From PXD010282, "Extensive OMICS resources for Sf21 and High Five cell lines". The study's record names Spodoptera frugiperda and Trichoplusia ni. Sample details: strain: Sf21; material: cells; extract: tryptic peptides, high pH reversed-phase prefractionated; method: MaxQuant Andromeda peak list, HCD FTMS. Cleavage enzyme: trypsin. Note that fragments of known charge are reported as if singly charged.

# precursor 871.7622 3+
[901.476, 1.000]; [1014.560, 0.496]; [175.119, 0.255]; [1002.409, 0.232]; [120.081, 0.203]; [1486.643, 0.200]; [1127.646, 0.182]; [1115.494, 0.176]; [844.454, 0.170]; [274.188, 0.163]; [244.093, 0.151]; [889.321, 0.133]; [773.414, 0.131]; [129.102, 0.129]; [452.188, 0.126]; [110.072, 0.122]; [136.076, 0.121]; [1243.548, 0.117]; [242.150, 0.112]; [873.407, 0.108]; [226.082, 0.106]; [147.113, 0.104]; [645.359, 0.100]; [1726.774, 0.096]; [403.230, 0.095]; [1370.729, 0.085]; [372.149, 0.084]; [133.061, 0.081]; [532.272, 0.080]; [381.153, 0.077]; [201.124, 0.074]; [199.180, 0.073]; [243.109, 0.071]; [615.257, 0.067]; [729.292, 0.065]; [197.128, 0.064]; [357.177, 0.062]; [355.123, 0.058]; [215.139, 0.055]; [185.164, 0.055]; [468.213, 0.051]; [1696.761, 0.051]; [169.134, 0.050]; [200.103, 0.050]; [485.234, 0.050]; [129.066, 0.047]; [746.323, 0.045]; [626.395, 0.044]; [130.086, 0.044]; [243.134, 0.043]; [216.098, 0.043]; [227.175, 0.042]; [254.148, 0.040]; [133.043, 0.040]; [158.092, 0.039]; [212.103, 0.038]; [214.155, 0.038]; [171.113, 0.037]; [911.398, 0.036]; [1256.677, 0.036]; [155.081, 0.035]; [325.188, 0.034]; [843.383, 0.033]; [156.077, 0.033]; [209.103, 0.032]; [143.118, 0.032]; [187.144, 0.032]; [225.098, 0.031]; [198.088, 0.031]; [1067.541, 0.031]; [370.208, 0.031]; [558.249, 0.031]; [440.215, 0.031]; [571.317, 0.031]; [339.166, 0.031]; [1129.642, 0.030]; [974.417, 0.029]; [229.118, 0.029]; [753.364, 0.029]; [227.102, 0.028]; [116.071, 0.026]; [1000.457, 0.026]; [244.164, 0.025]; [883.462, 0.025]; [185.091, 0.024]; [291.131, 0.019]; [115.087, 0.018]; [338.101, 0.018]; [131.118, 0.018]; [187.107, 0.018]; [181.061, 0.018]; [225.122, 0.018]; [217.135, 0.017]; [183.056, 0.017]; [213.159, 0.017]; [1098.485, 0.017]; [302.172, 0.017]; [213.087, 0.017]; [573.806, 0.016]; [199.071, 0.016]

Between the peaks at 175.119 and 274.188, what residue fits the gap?
The difference is 99.069, which corresponds to valine (V), residue mass 99.068.

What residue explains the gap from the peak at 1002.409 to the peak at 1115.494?
The peaks are 113.085 apart, matching leucine or isoleucine (L/I) with residue mass 113.084.

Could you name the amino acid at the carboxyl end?
It is arginine (R).

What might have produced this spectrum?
{"DQHAYNC(cam)LLQNELLGAQIEEVR": "99%"}

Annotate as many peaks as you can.
imm H = 110.072; GA internal = 129.066; imm C(cam) = 133.043; imm Y = 136.076; LG-CO internal = 143.118; y1-NH3 = 158.092; LG internal = 171.113; y1 = 175.119; LL-CO internal = 199.180; AQ internal = 200.103; EV-CO internal = 201.124; HA internal = 209.103; LQ-CO internal = 214.155; EL-CO internal = 215.139; a2 = 216.098; EL-H2O internal = 225.122; b2-H2O = 226.082; LL internal = 227.175; EV internal = 229.118; LQ internal = 242.150; QN internal = 243.109; EL internal = 243.134; b2 = 244.093; y2 = 274.188; NEL-H2O internal = 339.166; NEL internal = 357.177; LGAQ internal = 370.208; QNE internal = 372.149; b3 = 381.153; y3 = 403.230; b4 = 452.188; LQNE internal = 485.234; y4 = 532.272; b9++ = 558.249; b5 = 615.257; y5 = 645.359; b6 = 729.292; y6 = 773.414; y7 = 844.454; y8-H2O = 883.462; b7 = 889.321; y8 = 901.476; a8 = 974.417; b8 = 1002.409; y9 = 1014.560; b9 = 1115.494; y10 = 1127.646; b10 = 1243.548; y11 = 1256.677; y12 = 1370.729; b12 = 1486.643

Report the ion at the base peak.
The ion at m/z 901.476 is y8, corresponding to the last 8 residues (GAQIEEVR), charge 1+.

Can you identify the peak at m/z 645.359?
m/z 645.359 corresponds to y5, i.e. the last 5 residues (IEEVR), charge 1+.

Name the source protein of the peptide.
Fizzy-related protein homolog (LOC118262479, A0A9R0CUK0, Spodoptera frugiperda), residues 42 to 63 (shared; other genes: 2).

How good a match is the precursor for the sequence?
The m/z should be 871.7624 in theory, so the error is -0.2 ppm.